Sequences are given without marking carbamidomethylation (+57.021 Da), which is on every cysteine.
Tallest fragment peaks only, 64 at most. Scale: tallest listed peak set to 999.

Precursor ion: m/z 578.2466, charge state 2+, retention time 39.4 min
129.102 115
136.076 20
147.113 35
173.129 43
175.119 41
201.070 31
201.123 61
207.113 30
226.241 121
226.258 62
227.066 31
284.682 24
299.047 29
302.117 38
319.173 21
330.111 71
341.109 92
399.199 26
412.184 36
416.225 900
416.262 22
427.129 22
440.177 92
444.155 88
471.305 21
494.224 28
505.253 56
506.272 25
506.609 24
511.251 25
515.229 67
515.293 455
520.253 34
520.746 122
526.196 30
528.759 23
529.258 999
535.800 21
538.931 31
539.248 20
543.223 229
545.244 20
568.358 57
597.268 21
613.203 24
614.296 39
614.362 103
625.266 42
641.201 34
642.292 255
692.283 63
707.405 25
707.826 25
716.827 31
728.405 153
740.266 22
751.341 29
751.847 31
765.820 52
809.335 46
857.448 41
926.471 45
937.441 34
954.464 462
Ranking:
1. MS(+79.97)ENVVPSGR	99%
Modified residues: phosphorylation on S2
Elemental formula: C43H75N14O19PS
Calculated mass: 1154.4791 Da
Share of listed intensity explained: 60%
Cleavages seen: 7 of 9
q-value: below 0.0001
Residues whose order the peaks leave open: M1-S2, S8-G9
Fragment matches:
129.102 115 unassigned
136.076 20 unassigned
147.113 35 unassigned
173.129 43 unassigned
175.119 41 y1
201.070 31 b2-H3PO4
201.123 61 unassigned
207.113 30 unassigned
226.241 121 unassigned
226.258 62 unassigned
227.066 31 unassigned
284.682 24 unassigned
299.047 29 b2
302.117 38 unassigned
319.173 21 y3
330.111 71 b3-H3PO4
341.109 92 unassigned
399.199 26 y4-NH3
412.184 36 unassigned
416.225 900 y4
416.262 22 unassigned
427.129 22 unassigned
440.177 92 unassigned
444.155 88 b4-H3PO4
471.305 21 unassigned
494.224 28 unassigned
505.253 56 unassigned
506.272 25 unassigned
506.609 24 unassigned
511.251 25 unassigned
515.229 67 unassigned
515.293 455 y5
520.253 34 unassigned
520.746 122 unassigned
526.196 30 unassigned
528.759 23 unassigned
529.258 999 p-H3PO4++
535.800 21 unassigned
538.931 31 unassigned
539.248 20 unassigned
543.223 229 b5-H3PO4
545.244 20 unassigned
568.358 57 unassigned
597.268 21 unassigned
613.203 24 a5
614.296 39 unassigned
614.362 103 y6
625.266 42 unassigned
641.201 34 b5
642.292 255 b6-H3PO4
692.283 63 unassigned
707.405 25 unassigned
707.826 25 unassigned
716.827 31 unassigned
728.405 153 y7
740.266 22 b6
751.341 29 unassigned
751.847 31 unassigned
765.820 52 unassigned
809.335 46 unassigned
857.448 41 y8
926.471 45 y9-H3PO4
937.441 34 unassigned
954.464 462 unassigned

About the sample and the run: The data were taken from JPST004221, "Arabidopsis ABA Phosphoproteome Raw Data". The biological material was derived from Arabidopsis thaliana. Conditions of this sample: strain: Col-0; genotype: wild type; material: shoot; treatment: abscisic acid (ABA); dose: 50 µM; time: 90 min; extract: phosphopeptide enrichment (HAMMOC). The digest was prepared with trypsin. Fragmentation was carried out by HCD, with Q Exactive as the instrument.